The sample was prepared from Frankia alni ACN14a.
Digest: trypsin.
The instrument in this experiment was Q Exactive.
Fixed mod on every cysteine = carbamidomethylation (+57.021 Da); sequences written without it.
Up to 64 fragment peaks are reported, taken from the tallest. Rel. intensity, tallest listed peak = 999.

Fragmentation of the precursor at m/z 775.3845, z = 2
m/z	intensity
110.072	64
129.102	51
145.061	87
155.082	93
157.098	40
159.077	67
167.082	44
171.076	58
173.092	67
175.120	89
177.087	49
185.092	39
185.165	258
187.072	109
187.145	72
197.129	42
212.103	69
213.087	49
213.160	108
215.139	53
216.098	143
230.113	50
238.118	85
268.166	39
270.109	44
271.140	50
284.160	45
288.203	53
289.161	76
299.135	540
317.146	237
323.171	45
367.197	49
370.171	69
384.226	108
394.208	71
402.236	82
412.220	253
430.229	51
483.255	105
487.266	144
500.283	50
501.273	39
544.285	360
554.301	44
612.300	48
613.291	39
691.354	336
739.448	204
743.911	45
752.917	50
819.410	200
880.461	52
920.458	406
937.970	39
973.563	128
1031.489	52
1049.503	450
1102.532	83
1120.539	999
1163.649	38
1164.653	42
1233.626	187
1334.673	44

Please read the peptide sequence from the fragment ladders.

Neutral mass 1548.754 Da (precursor m/z 775.3845, 2+).

y ions, from the C-terminus, starting at water plus a proton (19.018):
y1 175.120: +156.102 = R
y? 289.161: +114.041 = a mass that would fit N, or G + G
y? 487.266: +198.105 = a gap, perhaps P + T
y? 544.285: +57.019 = G
y? 691.354: +147.069 = F
y? 819.410: +128.056 = Q
y? 920.458: +101.048 = T
y? 1049.503: +129.045 = E
y? 1120.539: +71.036 = A
y? 1233.626: +113.087 = L/I
y? 1334.673: +101.047 = T
Delta mass, final y ion to intact peptide (MH+): 215.09 = a gap, perhaps N + T, or Q + S

Take a proton (1.007) as the start and read the b series from the N-terminus:
b2 145.061: +144.054 = a gap, perhaps G + S
b3 216.098: +71.037 = A
b4 317.146: +101.048 = T
b5 430.229: +113.083 = L/I
b6 501.273: +71.044 = A

Putting the steps together: <gap 144.054>ATLAETQFG<gap 198.105><gap 114.041>R. This is not a full sequence. Read L as L or I.

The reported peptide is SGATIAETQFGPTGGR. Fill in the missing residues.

144.054 = SG (calculated 144.053)
198.105 = PT (calculated 198.100)
114.041 = GG (calculated 114.043)
Its calculated mass is 1548.753 Da, and the precursor gives 1548.754.

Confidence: 99%
Fragment matches: b2 145.061 | internal GP 155.082 | internal TG 159.077 | internal AT 173.092 | y1 175.120 | internal TI-CO 187.145 | internal TI-H2O 197.129 | internal TQ-H2O 212.103 | internal TI 215.139 | b3 216.098 | internal TQ 230.113 | y3 289.161 | b4-H2O 299.135 | b4 317.146 | a5 402.236 | b5-H2O 412.220 | b5 430.229 | b6-H2O 483.255 | y5 487.266 | b6 501.273 | y6 544.285 | b7-H2O 612.300 | y7 691.354 | y8 819.410 | y9 920.458 | y10-H2O 1031.489 | y10 1049.503 | y11-H2O 1102.532 | y11 1120.539 | y12 1233.626 | y13 1334.673